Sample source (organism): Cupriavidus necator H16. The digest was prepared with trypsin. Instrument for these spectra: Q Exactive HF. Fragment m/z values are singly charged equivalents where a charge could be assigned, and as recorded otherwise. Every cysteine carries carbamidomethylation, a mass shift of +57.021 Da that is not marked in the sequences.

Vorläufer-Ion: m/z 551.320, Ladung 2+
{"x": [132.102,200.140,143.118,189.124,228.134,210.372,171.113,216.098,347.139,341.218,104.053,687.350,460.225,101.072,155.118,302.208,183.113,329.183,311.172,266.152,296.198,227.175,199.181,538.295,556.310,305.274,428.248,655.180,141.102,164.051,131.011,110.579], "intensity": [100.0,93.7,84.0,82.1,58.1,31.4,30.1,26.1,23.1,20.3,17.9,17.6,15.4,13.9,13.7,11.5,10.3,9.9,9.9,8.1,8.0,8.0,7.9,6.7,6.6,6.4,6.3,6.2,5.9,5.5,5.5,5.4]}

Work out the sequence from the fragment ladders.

A precursor at m/z 551.320 with charge 2+ means a neutral mass of 1100.625 Da.

Take water plus a proton (19.018) as the start and read the y series from the C-terminus:
y1 132.102: +113.084 = L/I
y2 189.124: +57.022 = G
y3 302.208: +113.084 = L/I
End of the y ladder to MH+: 799.42 = an unassigned stretch

We read the b series from the N-terminus, starting from a proton (1.007):
b2 228.134: +227.127 = a mass that would fit A + R, or L/I + N, or Q + V
b3 341.218: +113.084 = L/I
b4 428.248: +87.030 = S
b5 556.310: +128.062 = Q
b6 687.350: +131.040 = M

From b 687.350, y 302.208 and the neutral mass: 113.08 = L/I

Partial sequence: [227.127 Da]LSQMLLGL. I and L are not distinguished.

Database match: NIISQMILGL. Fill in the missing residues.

Gap 227.127 -> NI (227.127)
Peptide mass: 1100.626 Da (calculated).

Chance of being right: 99%
Labelled peaks: 132.102 y1 | 200.140 a2 | 189.124 y2 | 228.134 b2 | 171.113 y2-H2O | 216.098 int SQ | 347.139 int SQM | 341.218 b3 | 104.053 immonium M | 687.350 b6 | 460.225 int ISQM | 101.072 immonium Q | 302.208 y3 | 329.183 int ISQ | 311.172 int ISQ-H2O | 227.175 int II | 199.181 int II-CO | 538.295 b5-H2O | 556.310 b5 | 428.248 b4